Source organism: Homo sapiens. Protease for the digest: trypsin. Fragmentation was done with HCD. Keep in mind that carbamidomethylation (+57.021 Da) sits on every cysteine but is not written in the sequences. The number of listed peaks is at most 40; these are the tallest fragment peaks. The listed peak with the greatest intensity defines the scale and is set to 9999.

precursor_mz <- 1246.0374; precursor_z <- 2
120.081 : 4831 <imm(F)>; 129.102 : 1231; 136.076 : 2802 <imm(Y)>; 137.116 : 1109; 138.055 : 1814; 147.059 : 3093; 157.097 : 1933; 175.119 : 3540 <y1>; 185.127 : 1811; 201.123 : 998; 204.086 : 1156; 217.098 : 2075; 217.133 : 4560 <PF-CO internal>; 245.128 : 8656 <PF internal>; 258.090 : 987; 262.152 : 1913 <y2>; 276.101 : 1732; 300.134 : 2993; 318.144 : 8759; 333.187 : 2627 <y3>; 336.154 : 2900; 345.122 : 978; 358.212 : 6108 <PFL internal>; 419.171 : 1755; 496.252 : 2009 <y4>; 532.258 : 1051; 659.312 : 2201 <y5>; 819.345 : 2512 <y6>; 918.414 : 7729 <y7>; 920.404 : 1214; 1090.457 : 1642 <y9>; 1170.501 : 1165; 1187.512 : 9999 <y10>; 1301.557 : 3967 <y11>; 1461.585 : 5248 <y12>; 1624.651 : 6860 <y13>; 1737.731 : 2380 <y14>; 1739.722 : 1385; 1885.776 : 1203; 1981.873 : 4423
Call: [Carbamyl]-FSTMPFLYCNPGDVCYYASR
ID confidence: 99%
Chemical formula: C111H155N27O33S3
Monoisotopic mass: 2490.0443 Da
Intensity explained: 63%
Protein: Collagen alpha-2(IV) chain (COL4A2, P08572)
Location: 1541-1560
Order taken from the database: F1-F6, G12-D13